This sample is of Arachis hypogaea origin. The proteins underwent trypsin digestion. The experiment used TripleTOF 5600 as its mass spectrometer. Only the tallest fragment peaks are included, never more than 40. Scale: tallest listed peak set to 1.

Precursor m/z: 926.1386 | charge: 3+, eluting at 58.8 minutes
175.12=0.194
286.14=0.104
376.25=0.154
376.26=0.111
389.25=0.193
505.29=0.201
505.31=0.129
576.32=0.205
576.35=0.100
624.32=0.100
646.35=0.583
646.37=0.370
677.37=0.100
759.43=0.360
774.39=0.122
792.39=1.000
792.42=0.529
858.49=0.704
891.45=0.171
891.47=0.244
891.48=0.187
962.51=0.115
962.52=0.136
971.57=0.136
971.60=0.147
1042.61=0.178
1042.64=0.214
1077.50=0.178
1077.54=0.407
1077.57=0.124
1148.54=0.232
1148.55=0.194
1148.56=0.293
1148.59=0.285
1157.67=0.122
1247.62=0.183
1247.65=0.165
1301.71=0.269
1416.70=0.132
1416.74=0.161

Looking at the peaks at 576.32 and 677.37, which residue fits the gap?
Gap 101.05: threonine (T), residue mass 101.05.

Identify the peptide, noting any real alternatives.
[+304.2054]-AEATDVAN[+0.9840]AVLDGSDAIVLGAETLR
Confidence: firm
Other contenders: n/a

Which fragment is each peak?
175.12: y1+
389.25: y3+
646.35: y6+
759.43: y7+
858.49: y8+
971.60: y9+
1042.61: y10+
1157.67: y11+
1301.71: y13+
1416.74: y14+
376.25: b1+
505.29: b2+
576.32: b3+
677.37: b4+
792.39: b5+
891.47: b6+
962.51: b7+
1077.54: b8+
1148.56: b9+
1247.65: b10+
774.39: b5-H2O+
286.14: internal-DVA

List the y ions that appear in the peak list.
y1, y3, y6, y7, y8, y9, y10, y11, y13 and y14.

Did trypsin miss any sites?
None were missed.